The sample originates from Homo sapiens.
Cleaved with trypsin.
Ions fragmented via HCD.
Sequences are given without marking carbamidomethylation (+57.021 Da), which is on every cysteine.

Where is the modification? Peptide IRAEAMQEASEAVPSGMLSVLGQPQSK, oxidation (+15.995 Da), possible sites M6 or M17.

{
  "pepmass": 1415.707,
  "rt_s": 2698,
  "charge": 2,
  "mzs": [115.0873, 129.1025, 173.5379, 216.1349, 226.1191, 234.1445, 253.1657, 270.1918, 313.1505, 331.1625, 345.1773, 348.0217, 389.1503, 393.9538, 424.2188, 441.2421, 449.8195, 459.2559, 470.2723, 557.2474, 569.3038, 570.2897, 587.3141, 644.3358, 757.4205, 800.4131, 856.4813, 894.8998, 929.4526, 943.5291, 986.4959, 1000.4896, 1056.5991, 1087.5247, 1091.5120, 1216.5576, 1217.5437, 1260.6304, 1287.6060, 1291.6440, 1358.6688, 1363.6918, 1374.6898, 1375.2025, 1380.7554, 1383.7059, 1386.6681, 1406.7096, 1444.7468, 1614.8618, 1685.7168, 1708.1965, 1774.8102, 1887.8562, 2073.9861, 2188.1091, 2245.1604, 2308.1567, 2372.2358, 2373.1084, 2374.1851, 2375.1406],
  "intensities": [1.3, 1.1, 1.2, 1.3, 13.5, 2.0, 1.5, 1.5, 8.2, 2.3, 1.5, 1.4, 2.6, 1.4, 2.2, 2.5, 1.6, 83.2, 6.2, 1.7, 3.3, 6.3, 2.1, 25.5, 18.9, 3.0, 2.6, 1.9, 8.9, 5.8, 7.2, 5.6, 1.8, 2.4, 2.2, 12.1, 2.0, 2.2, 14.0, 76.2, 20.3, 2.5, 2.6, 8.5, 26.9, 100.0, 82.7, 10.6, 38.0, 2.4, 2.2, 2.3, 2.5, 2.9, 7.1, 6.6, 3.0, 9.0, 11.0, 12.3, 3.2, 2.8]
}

The site is M17, that is, IRAEAMQEASEAVPSGM[Oxidation]LSVLGQPQSK. b12 at 1287.6060, b13 at 1386.6681 and y14 at 1444.7468: consistent with M17, not with M6.

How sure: 0.99
Explained peaks:
234.1445 y2
459.2559 y4
587.3141 y5
644.3358 y6
757.4205 y7
856.4813 y8
943.5291 y9
1056.5991 y10
1444.7468 y14
1614.8618 y16
270.1918 b2
470.2723 b4
800.4131 b7
929.4526 b8
1000.4896 b9
1087.5247 b10
1216.5576 b11
1287.6060 b12
1386.6681 b13
1774.8102 b17
2073.9861 b20
129.1025 y1-H2O
216.1349 y2-H2O
345.1773 y3-NH3
441.2421 y4-H2O
569.3038 y5-H2O
570.2897 y5-NH3
1380.7554 y14-CH4SO
253.1657 b2-NH3
2308.1567 b23-CH4SO
1358.6688 a13
1383.7059 prec-CH4SO²⁺
1406.7096 prec-H2O²⁺
226.1191 int. QP
313.1505 int. PQS
389.1503 int. MQE